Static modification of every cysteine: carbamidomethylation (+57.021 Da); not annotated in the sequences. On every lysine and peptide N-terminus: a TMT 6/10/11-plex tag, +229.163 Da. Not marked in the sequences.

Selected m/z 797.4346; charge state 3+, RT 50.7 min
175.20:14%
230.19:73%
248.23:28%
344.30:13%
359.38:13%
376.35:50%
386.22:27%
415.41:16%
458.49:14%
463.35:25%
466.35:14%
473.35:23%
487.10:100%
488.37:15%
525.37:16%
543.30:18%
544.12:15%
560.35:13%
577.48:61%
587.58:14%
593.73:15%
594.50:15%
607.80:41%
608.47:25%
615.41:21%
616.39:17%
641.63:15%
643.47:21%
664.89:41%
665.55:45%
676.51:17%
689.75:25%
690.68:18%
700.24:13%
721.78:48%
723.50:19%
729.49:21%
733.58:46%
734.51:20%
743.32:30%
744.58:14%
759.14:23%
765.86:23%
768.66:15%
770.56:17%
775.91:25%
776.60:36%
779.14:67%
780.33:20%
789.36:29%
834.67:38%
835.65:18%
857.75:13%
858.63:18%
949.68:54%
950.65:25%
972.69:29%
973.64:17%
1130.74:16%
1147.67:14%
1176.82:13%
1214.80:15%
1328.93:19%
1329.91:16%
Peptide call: RPTVSSDLENIDTGVNSK
Certainty: 99%
Formula: C95[13C]8H174N26[15N]2O36; Calculated mass: 2389.2855 Da; Precursor mass error: -1.5 ppm; Matched intensity: 48%; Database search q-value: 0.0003; Taxon: Homo sapiens; Measured neutral mass: 2389.282 Da; Order not shown by the fragments: R1-S5, S6-D7, L8-E9
Peak labels:
- y1-NH3, 359.38
- y1, 376.35
- y2, 463.35
- b7²⁺, 487.10
- y3, 577.48
- b9²⁺, 607.80
- b10²⁺, 664.89
- y4, 676.51
- b11²⁺, 721.78
- y5, 733.58
- y5 M+1, 734.51
- b5, 770.56
- b12²⁺, 779.14
- y6, 834.67
- y6 M+1, 835.65
- y7, 949.68
- y7 M+1, 950.65
- b7, 972.69
- b7 M+1, 973.64
- y9, 1176.82
- b9, 1214.80
- b10, 1328.93
- b10 M+1, 1329.91

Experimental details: Material from Homo sapiens was analysed. The protein sample was treated with trypsin for digestion. Instrument = Orbitrap Fusion; fragmentation = HCD. Expect fragment mass errors of up to 0.5 m/z.